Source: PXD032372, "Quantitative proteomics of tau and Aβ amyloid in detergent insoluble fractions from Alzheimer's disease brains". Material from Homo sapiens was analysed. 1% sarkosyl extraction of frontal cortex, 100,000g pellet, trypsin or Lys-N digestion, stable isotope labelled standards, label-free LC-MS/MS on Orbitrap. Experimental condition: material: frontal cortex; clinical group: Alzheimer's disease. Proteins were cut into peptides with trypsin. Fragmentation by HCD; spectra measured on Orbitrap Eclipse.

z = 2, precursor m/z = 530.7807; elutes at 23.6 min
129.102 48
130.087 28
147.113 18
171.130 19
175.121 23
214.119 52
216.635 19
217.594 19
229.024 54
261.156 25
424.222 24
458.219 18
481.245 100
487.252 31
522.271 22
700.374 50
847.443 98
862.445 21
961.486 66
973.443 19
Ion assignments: y1 147.113 | y3 261.156 | y5 487.252 | y7 700.374 | y8 847.443 | y8(2+) 424.222 | y9 961.486 | y9(2+) 481.245 | b2 214.119 | y1-H2O 129.102 | y1-NH3 130.087 | precursor-NH3(2+) 522.271
Peptide: VNFGRPEGGK - 0.99
Chemical formula: C46H73N15O14 | Monoisotopic mass: 1059.5461 Da | Precursor mass error: +0.7 ppm | Share of listed intensity explained: 75% | Bonds covered: 6 of 9 | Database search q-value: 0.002 | Precursor neutral mass: 1059.547 Da | Order taken from the database: G4-R5, P6-E7